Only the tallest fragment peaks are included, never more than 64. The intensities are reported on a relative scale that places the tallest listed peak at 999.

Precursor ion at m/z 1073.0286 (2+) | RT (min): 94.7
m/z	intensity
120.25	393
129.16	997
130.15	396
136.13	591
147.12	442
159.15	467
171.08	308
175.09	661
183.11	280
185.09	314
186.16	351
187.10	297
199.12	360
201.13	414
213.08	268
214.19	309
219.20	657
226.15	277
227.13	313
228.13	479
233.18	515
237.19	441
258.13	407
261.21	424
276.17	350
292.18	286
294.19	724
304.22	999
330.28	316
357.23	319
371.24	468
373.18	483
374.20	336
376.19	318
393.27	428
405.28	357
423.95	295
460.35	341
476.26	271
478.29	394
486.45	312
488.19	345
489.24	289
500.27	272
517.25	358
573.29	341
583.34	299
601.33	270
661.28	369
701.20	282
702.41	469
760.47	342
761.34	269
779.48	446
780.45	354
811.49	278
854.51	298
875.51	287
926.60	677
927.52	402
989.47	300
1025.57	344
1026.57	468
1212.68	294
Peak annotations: 147.12 y1 +K, 294.19 y2 +F, 478.29 y4 +AI, 779.48 y7 +GED, 926.60 y8 +F, 1025.57 y9 +V, 304.22 b3 +VFG, 129.16 y1-H2O, 460.35 y4-H2O, 357.23 b4-H2O, 219.20 a2, 276.17 a3, 476.26 a5, 120.25 Imm-F, 927.52 y8+i
ID: VFGAEQSNTSVVFGEDAIFK
P(correct): 0.90
Mods: none
Molecular formula: C97H145N23O32
Monoisotopic mass: 2144.0426 Da
Share of listed intensity explained: 31%
Bonds covered: 7 of 19
Protein match: Maltokinase (mak, A0R6D9)

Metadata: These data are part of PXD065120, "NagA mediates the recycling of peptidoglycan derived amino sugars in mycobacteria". The sample was taken from Mycolicibacterium smegmatis. Conditions of this sample: material: whole cells; medium: Middlebrook 7H9; time: mid-exponential phase (OD600 0.8); genotype: wild type. Proteins were proteolysed with trypsin. Data were collected on Orbitrap Fusion. MS2 resolution: low (0.5 m/z tolerance).